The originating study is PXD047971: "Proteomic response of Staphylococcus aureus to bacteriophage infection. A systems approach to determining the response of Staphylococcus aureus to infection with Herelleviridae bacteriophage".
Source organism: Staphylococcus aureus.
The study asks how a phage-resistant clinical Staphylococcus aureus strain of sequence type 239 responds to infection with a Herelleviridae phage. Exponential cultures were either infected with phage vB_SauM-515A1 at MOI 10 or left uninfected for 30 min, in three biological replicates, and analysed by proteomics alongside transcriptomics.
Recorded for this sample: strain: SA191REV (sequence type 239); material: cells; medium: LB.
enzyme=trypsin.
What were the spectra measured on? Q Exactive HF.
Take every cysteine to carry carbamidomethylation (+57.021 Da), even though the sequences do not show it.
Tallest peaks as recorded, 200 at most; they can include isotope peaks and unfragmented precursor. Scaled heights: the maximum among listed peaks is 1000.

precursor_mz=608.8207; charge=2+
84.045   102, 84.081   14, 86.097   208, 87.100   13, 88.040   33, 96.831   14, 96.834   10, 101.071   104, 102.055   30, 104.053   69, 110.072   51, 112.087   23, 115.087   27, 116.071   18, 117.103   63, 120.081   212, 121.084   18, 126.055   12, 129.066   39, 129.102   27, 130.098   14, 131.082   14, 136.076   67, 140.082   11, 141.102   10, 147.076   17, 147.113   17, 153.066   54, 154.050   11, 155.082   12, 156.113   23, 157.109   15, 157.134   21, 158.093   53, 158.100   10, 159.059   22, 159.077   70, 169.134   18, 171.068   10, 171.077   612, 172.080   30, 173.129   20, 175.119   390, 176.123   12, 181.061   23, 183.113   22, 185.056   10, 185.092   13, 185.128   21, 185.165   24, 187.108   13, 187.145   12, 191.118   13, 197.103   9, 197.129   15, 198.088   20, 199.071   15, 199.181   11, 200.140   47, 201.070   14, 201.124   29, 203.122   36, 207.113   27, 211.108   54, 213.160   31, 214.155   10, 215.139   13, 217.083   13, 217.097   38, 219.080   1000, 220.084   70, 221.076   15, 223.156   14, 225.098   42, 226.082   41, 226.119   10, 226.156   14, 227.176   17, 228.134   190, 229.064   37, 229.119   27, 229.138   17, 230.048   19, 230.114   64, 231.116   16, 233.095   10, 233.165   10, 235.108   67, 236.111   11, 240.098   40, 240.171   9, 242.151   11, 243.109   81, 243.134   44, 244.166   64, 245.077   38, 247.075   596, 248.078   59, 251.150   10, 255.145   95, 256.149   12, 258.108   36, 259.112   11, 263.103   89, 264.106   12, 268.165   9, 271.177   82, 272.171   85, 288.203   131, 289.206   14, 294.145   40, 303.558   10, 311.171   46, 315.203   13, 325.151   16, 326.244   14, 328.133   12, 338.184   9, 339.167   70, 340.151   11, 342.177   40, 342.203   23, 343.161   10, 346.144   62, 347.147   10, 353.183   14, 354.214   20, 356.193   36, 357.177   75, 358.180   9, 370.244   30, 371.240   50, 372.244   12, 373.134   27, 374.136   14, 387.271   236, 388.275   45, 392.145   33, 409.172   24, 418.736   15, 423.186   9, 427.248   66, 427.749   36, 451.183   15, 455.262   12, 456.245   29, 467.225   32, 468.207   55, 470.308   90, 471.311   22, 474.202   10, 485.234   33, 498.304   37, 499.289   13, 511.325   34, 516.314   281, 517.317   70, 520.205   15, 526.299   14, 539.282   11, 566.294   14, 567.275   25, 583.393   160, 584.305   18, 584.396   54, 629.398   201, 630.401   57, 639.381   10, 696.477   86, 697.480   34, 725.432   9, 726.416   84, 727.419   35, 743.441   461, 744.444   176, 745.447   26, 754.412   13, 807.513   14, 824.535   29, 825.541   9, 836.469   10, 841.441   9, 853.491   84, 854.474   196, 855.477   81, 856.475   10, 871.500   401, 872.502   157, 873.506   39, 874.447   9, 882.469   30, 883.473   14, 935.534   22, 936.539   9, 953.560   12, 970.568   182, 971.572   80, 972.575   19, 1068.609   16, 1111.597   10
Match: DMVQNIEVLR
Confidence: 0.99
Elemental formula: C51H89N15O17S
Monoisotopic mass: 1215.6282 Da
Precursor mass error: -1.1 ppm
Explained intensity: 64%
Backbone bonds with an ion: 8 of 9
Neutral mass: 1215.627 Da
Order not fixed by the main ion series: D1-M2
Marked peaks: 175.119 y1; 288.203 y2; 387.271 y3; 516.314 y4; 629.398 y5; 315.203 y5 2+; 743.441 y6; 871.500 y7; 970.568 y8; 247.075 b2; 346.144 b3; 474.202 b4; 157.109 y1-H2O; 158.093 y1-NH3; 271.177 y2-NH3; 370.244 y3-NH3; 498.304 y4-H2O; 499.289 y4-NH3; 725.432 y6-H2O; 726.416 y6-NH3; 853.491 y7-H2O; 854.474 y7-NH3; 427.248 y7-H2O 2+; 229.064 b2-H2O; 328.133 b3-H2O; 88.040 a1; 219.080 a2; 185.165 int VL-CO; 200.140 int VQ-CO; 201.124 int EV-CO; 203.122 int MV-CO; 211.108 int EV-H2O; 213.160 int VL; 215.139 int IE-CO; 228.134 int VQ; 229.119 int EV; 231.116 int MV; 243.109 int QN; 243.134 int IE; 339.167 int NIE-H2O; 342.177 int VQN; 342.203 int IEV; 356.193 int QNI; 357.177 int NIE; 455.262 int VQNI; 456.245 int NIEV; 485.234 int QNIE; 84.045 immonium E-H2O; 86.097 immonium L/I; 101.071 immonium Q; 102.055 immonium E; 104.053 immonium M; 112.087 immonium R-NH3; 87.100 immonium L/I 13C; 176.123 y1 13C; 220.084 a2 13C; 229.138 int VQ 13C; 248.078 b2 13C; 289.206 y2 13C; 347.147 b3 13C; 358.180 int NIE 13C; 388.275 y3 13C; 427.749 y7-H2O 2+ 13C; 517.317 y4 13C; 630.401 y5 13C; 727.419 y6-NH3 13C; 744.444 y6 13C; 745.447 y6 13C2; 855.477 y7-NH3 13C; 856.475 y7-NH3 13C2; 872.502 y7 13C; 873.506 y7 13C2; 971.572 y8 13C; 972.575 y8 13C2
Further peaks fit a co-eluting peptide: FDEQIIVVPR/2 at m/z 608.34, with 263.103 b2; 272.171 y2; 371.240 y3; 392.145 b3; 470.308 y4; 520.205 b4; 583.393 y5; 696.477 y6; 824.535 y7; 1068.609 y9